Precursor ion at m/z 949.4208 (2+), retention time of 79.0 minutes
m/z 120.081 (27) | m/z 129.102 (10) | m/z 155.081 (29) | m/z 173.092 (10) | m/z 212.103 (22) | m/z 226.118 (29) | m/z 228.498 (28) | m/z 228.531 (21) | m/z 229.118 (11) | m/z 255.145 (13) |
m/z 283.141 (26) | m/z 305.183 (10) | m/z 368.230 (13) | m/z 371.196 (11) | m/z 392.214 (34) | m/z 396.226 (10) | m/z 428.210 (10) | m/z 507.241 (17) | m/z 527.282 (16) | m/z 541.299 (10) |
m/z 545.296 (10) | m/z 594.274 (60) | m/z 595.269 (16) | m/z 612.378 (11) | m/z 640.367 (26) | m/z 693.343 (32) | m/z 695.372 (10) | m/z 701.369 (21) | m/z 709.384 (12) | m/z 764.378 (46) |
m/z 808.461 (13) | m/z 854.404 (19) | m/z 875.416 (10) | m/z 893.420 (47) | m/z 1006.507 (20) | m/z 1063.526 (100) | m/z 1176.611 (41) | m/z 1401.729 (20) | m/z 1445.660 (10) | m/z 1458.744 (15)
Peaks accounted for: 854.40 = y6; 229.12 = b2 +ID; 129.10 = y1-H2O; 120.08 = immonium F
Likeliest peptide: IDFYFDENPYFE(cam)NK
Match confidence: doubtful
Observed mass: 1896.827 Da

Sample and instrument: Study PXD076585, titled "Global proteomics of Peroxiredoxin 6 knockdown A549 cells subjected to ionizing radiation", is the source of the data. Sample: Homo sapiens. Sample conditions: strain: A549; material: cells. Proteolysis was carried out with trypsin. Tandem mass spectra were obtained on Orbitrap Exploris 480 by means of HCD fragmentation.